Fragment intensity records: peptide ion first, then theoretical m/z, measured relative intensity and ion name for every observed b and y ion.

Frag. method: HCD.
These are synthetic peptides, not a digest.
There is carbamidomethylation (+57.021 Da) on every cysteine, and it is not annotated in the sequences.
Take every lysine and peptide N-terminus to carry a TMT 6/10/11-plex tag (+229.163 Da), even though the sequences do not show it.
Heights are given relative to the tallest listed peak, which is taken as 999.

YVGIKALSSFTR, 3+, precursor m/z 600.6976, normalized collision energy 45
175.119,999[y1]  276.167,110[y2]
393.234,859[b1]  423.235,90[y3]
492.302,300[b2]  510.267,100[y4]
510.336,529[b5++]  545.855,430[b6++]
549.323,539[b3]  569.843,20[y8++]
597.299,150[y5]  602.397,180[b7++]
626.385,20[y9++]  645.913,130[b8++]
654.896,120[y10++]  662.407,230[b4]
689.429,80[b9++]  704.430,90[y11++]
710.383,130[y6]  781.420,180[y7]
813.487,50[b11++]  1138.678,40[y8]
1251.762,70[y9]  1308.784,30[y10]

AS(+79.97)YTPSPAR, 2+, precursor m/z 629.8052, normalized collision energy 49
175.119,999[y1]  246.156,40[y2]
301.207,400[b1]  343.209,260[y3]
430.241,50[y4]  468.206,10[b2]
527.294,300[y5]  628.341,40[y6]
791.405,70[y7]

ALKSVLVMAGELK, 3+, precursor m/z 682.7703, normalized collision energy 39
301.207,80[b1]  376.276,270[y1]
386.278,80[b3++]  414.291,50[b2]
429.794,220[b4++]  479.328,649[b5++]
489.360,220[y2]  535.871,999[b6++]
585.405,749[b7++]  618.402,80[y3]
650.925,300[b8++]  675.424,370[y4]
686.444,180[b9++]  714.954,90[b10++]
746.461,330[y5]  771.549,20[b3]
779.476,110[b11++]  817.010,30[y11++]
836.018,30[b12++]  858.581,20[b4]
873.552,20[y12++]  877.501,250[y6]
957.650,30[b5]  976.570,100[y7]
1070.734,40[b6]  1089.654,60[y8]
1169.802,20[b7]  1188.722,10[y9]
1275.754,10[y10]

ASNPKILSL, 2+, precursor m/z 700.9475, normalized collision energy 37
132.102,10[y1]  219.134,50[y2]
301.207,360[b1]  388.239,240[b2]
478.800,799[b5++]  502.282,519[b3]
535.342,999[b6++]  591.884,839[b7++]
599.335,30[b4]  635.400,390[b8++]
899.613,270[y6]  956.593,20[b5]
1013.656,60[y7]  1069.677,10[b6]
1100.688,100[y8]

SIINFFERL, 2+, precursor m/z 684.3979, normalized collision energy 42
132.102,30[y1]  288.203,400[y2]
317.202,709[b1]  417.246,70[y3]
430.286,719[b2]  543.370,470[b3]
564.314,50[y4]  618.851,70[b8++]
657.413,999[b4]  711.382,70[y5]
804.482,380[b5]  825.425,180[y6]
938.509,150[y7]  951.550,80[b6]
1051.594,70[y8]  1080.593,90[b7]

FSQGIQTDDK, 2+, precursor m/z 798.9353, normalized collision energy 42
376.276,999[y1]  377.239,529[b1]
464.271,350[b2]  491.303,470[y2]
592.329,290[b3]  606.330,120[y3]
649.351,490[b4]  707.377,150[y4]
762.435,170[b5]  835.436,100[y5]
890.493,90[b6]  948.520,30[y6]
991.541,20[b7]  1005.541,70[y7]
1106.568,60[b8]  1133.600,10[y8]
1220.632,40[y9]  1221.595,60[b9]

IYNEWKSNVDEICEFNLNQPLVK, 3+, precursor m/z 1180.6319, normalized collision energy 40
343.254,470[b1]  376.276,999[y1]
475.344,370[y2]  506.318,120[b2]
588.428,160[y3]  620.361,130[b3]
646.874,80[b6++]  685.481,989[y4]
690.390,80[b7++]  747.411,250[b8++]
749.403,230[b4]  796.945,110[b9++]
813.540,60[y5]  854.459,729[b10++]
918.980,320[b11++]  927.582,180[y6]
935.482,180[b5]  975.522,150[b12++]
1055.538,90[b13++]  1120.059,120[b14++]
1154.709,50[y8]  1250.615,80[b16++]